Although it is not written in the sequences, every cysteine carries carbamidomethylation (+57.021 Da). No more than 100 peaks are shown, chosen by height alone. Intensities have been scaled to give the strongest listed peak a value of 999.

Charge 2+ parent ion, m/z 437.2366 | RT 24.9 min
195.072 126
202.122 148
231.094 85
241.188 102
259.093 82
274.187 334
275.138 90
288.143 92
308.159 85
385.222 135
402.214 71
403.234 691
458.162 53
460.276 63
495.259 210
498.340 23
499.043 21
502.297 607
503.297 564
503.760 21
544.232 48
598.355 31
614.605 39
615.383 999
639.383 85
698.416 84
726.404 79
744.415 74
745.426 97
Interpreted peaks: y2+ (274.187); y3+ (403.234); y4+ (502.297); y5+ (615.383); y6+ (744.415); b2+ (259.093); y3-H2O+ (385.222); y5-NH3+ (598.355); y6-H2O+ (726.404); a2+ (231.094)
Putative peptide: EELVEVR
Match probability: 99%
Modifications: none; Monoisotopic mass: 872.4603 Da; Error: -1.9 ppm; Bond coverage: 5 of 6; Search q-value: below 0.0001; Protein's organism: Caulobacter vibrioides; Observed mass: 872.459 Da

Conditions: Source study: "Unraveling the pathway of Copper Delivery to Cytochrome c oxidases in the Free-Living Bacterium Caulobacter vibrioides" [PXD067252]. Biological source: Caulobacter vibrioides NA1000. Conditions of this sample: strain: NA1000; material: whole cells. Digestion was done with trypsin. Acquisition was done on timsTOF Pro.